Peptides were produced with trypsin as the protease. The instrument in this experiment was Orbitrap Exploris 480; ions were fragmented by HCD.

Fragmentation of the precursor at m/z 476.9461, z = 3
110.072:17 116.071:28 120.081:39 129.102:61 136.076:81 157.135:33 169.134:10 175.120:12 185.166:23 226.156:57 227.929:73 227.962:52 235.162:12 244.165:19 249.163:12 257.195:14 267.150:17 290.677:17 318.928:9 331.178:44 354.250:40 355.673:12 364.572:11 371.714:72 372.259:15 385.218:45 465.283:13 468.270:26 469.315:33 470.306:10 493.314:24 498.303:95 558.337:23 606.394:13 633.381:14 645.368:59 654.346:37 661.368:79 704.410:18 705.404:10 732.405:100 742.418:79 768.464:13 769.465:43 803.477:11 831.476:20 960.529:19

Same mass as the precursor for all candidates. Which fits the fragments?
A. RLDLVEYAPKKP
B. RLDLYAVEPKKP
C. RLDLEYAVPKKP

B, that is, RLDLYAVEPKKP. Ion types: b and y; matched: 8 for A, 12 for B and 8 for C.

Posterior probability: 0.99
Matched peaks:
116.071 y1
136.076 imm Y
226.156 y2-H2O
235.162 y4^2
244.165 y2
290.677 y5-H2O^2
354.250 y3-H2O
372.259 y3
385.218 b3
469.315 y4
498.303 b4
661.368 b5
704.410 a6
732.405 b6
768.464 y7
803.477 a7
831.476 b7
960.529 b8